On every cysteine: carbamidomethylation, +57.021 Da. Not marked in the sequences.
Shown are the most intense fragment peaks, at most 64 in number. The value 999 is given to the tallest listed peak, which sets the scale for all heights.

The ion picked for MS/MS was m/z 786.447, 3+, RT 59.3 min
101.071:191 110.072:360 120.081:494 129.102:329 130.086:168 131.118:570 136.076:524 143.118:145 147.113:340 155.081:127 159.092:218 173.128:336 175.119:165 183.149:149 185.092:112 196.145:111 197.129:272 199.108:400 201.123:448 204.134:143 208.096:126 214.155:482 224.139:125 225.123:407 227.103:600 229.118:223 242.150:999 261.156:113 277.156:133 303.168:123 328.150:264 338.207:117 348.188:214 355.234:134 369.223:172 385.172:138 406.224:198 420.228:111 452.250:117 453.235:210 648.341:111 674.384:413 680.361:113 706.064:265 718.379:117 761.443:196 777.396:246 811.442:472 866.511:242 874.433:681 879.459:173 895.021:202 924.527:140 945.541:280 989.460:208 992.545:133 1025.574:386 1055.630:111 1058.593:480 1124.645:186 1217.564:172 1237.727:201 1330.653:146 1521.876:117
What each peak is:
101.07 → imm. Q
110.07 → imm. H
129.10 → y1-H2O
130.09 → y1-NH3
147.11 → y1
214.16 → a2
224.14 → b2-H2O
225.12 → b2-NH3
242.15 → b2
328.15 → int(PET)
385.17 → int(PETG)
406.22 → y8 2+
674.38 → y7
706.06 → y22 3+
761.44 → y16 2+
811.44 → y8
866.51 → y18 2+
895.02 → y19 2+
924.53 → y9
945.54 → y20 2+
1025.57 → y10
1058.59 → y22 2+
1124.65 → y11
1237.73 → y12
1521.88 → y16
ID: IQPETGPLGGGILVTIHGSNLGVK - 99%
PTMs: none
Monoisotopic mass: 2356.3114 Da
Backbone bonds with an ion: 12 of 23
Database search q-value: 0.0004
Residues whose order the peaks leave open: I1-Q2, P3-E4, P7-L8, G9-I12, G18-V23

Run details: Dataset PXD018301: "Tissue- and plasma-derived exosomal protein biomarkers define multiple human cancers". The study's record names Homo sapiens and Mus musculus. The study profiles the proteome of exosomes and exomeres from cancer cell lines, tissue explants, plasma and other bodily fluids to find pan-exosome markers and cancer-specific exosomal protein biomarkers. The sample: strain: 4T1 (breast cancer cell line); material: exosomes from cell culture supernatant; extract: sequential ultracentrifugation, tryptic digest. Peptides were produced with trypsin as the protease. Frag. method: HCD.